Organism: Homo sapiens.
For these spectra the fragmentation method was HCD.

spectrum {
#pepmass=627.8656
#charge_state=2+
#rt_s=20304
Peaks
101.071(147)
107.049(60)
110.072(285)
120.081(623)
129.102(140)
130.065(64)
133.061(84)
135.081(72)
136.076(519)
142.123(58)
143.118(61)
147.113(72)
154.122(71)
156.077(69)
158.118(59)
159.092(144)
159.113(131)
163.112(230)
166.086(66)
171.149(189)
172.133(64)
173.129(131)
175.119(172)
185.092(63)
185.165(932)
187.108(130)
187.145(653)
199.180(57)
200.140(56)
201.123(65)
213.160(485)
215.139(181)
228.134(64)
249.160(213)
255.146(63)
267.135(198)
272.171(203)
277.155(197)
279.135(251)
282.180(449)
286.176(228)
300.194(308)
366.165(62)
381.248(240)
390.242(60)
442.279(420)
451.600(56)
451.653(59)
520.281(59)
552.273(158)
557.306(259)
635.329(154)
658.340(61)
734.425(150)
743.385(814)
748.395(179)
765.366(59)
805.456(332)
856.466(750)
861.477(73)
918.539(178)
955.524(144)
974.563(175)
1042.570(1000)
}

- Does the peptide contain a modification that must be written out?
  No, there is none to report.

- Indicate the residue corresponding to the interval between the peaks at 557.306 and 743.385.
  A gap of 186.079 fits tryptophan (W), residue mass 186.079.

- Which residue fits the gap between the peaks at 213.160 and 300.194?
  Observed 87.034, residue mass 87.032, matched to serine (S).

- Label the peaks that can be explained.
  y1: 175.12
y2: 272.17
y4: 442.28
y5: 557.31
y6: 743.39
y7: 856.47
y8: 955.52
y9: 1042.57
b2: 213.16
b3: 300.19
y2-NH3: 255.15
b3-H2O: 282.18
b4-H2O: 381.25
a2: 185.17
internal SV-CO: 159.11
internal LS-CO: 173.13
internal SV: 187.11
internal LS: 201.12
imm. W: 159.09

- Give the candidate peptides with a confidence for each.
  VLSVLWDGLPR
Posterior probability: 0.99
Other contenders: nothing close